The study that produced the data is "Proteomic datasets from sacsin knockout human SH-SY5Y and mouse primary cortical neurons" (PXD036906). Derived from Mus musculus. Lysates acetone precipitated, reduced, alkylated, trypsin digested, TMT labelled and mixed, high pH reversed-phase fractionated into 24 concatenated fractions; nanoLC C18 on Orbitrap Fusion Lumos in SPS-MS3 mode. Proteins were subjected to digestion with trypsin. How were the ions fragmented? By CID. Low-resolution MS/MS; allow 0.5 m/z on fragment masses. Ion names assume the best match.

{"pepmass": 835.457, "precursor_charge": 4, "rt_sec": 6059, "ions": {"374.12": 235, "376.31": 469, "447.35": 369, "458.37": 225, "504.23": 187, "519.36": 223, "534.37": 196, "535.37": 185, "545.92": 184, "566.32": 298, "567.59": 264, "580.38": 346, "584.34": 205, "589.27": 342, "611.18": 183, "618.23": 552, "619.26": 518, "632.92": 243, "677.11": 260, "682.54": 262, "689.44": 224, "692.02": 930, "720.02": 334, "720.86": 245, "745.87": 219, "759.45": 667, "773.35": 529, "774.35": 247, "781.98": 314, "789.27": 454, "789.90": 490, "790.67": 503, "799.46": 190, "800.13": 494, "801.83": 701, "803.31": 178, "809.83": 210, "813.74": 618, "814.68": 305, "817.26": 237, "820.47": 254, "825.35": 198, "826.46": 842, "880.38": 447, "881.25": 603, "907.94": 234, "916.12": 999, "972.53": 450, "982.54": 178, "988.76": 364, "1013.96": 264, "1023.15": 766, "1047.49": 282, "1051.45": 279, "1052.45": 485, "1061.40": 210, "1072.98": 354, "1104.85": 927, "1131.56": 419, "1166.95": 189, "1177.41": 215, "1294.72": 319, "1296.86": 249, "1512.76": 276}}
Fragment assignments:
376.31: y1
447.35: y2
584.34: y3
1131.56: y8
916.12: y12++
611.18: y12+++
972.53: y13++
1023.15: y14++
682.54: y14+++
1072.98: y15++
1166.95: y17++
1294.72: b10
1104.85: b16++
1296.86: b20++
988.76: b23+++
745.87: b12-H2O++
566.32: y3-H2O or y8++
Candidate: [+229.1629]-SVYIGEETSVTLNDLK[+229.1629]PATDYHAK[+229.1629] - secure
PTMs: a TMT 6/10/11-plex tag on the N-terminus, a TMT 6/10/11-plex tag on K16 and a TMT 6/10/11-plex tag on K24
Bonds covered: 10 of 23
Protein match: Fibronectin type-III domain-containing protein 3A (Fndc3a, Q8BX90)
Protein positions: 323-346